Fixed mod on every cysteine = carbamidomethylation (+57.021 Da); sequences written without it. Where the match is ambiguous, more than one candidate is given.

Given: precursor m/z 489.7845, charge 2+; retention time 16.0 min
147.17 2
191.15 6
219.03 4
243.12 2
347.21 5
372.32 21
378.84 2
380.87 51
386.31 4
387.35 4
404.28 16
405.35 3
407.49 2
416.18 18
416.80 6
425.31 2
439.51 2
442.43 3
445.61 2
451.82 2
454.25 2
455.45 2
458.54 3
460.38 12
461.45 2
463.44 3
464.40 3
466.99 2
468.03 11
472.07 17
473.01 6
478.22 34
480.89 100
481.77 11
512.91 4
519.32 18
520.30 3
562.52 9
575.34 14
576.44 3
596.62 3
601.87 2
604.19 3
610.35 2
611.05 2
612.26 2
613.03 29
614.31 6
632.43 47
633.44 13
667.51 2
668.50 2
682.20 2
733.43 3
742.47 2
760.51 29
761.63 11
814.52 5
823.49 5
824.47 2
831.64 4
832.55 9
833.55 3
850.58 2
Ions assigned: 480.89 p-18^2+; 380.87 y7^2+; 632.43 y6; 760.51 y7; 519.32 y5; 404.28 y4; 575.34 b5; 633.44 y6 iso1; 460.38 b4; 761.63 y7 iso1; 832.55 b8; 191.15 a2; 219.03 b2; 387.35 y4-17; 831.64 y8; 386.31 y4-18; 576.44 b5 iso1; 833.55 b8 iso1; 733.43 b7; 520.30 y5 iso1; 442.43 b4-18; 405.35 y4 iso1; 742.47 y7-18; 461.45 b4 iso1; 147.17 y1
First choice: FAKIDGTVK
Confidence: confident
Molecular formula: C45H75N11O13
Precursor error: -0.1 ppm
Explained intensity: 60%
Bonds covered: 7 of 8
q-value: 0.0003
Source protein: Large ribosomal subunit protein bL27 (rpmA, P05657)
Location: 68-76
Organism: Bacillus subtilis
Measured neutral mass: 977.554 Da
Cleavage: one end was not made by the enzyme

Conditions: The sample is from Bacillus subtilis subsp. subtilis str. 168. Recorded for this sample: strain: 168 trp+; material: cells (intracellular proteins); extract: Arg-C digest; method: LTQ Orbitrap Elite, CID. Fragmentation method: CID. MS2 resolution: low (0.5 m/z tolerance).